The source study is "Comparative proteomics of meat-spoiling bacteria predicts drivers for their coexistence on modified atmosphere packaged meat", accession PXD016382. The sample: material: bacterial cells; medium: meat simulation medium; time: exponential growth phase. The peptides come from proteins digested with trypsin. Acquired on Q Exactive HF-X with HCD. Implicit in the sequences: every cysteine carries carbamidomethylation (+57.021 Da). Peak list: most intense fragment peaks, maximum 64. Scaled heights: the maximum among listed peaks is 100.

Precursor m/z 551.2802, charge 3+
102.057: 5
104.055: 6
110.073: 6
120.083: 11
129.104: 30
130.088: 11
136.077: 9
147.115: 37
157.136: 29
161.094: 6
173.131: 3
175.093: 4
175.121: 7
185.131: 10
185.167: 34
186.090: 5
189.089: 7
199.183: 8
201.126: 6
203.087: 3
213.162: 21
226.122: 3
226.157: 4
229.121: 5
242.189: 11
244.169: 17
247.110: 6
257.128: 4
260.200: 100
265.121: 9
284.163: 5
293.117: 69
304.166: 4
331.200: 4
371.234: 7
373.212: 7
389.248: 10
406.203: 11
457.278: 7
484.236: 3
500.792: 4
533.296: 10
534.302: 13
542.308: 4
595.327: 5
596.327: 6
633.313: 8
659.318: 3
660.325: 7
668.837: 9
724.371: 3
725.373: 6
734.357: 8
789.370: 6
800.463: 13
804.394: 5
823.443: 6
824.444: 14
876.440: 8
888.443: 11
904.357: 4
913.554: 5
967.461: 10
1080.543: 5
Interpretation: AIMAGQIYNEKEER, probable, 90%
Modifications: none | Formula: C70H114N20O24S | Calculated monoisotopic mass: 1650.8036 Da | Error: +9.2 ppm | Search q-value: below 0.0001 | Observed mass: 1650.819 Da | Order taken from the database: A1-I2, G5-Q6, N9-E12
Fragment ions: immonium E = 102.057, immonium M = 104.055, immonium Y = 136.077, a2 = 157.136, y1 = 175.121, b2 = 185.131, y2 = 304.166, y7++ = 484.236, y10++ = 633.313, y11-NH3++ = 660.325, y11++ = 668.837, y12++ = 734.357, y6 = 804.394, y7 = 967.461, y8 = 1080.543